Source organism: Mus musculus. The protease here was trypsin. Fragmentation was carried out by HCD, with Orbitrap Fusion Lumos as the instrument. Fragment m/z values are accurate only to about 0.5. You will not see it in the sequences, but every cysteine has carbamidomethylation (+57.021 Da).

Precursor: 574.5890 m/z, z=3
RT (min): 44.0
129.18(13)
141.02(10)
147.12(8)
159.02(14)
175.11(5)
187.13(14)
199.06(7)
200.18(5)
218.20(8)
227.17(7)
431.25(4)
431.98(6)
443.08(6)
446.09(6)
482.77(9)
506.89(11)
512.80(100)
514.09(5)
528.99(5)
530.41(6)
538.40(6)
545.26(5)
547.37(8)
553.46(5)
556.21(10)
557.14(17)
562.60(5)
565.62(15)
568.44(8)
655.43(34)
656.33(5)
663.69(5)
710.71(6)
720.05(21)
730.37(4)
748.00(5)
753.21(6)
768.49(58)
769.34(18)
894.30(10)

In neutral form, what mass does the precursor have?
1720.745 Da [(m/z − 1.00728) × 3].

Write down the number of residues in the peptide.
16 residues long.

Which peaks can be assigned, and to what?
- 147.12: y1
- 218.20: y2
- 894.30: y8
- 547.37: y10++
- 655.43: y12++
- 720.05: y13++
- 768.49: y14++
- 512.80: y14+++
- 187.13: b2
- 129.18: y1-H2O
- 538.40: y10-H2O++
- 159.02: a2

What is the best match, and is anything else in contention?
GEPESEAKGEMETEAK (99%)

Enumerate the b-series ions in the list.
b2.

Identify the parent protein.
Germ cell nuclear acidic protein (Gcna, A0A1D9BZF0), residues 255 to 270.

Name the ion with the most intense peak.
Ion: y14+++. m/z: 512.80. Corresponds to the last 14 residues (PESEAKGEMETEAK), charge 3+.

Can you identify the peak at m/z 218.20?
You are looking at y2 at m/z 218.20, which corresponds to the last 2 residues (AK), charge 1+.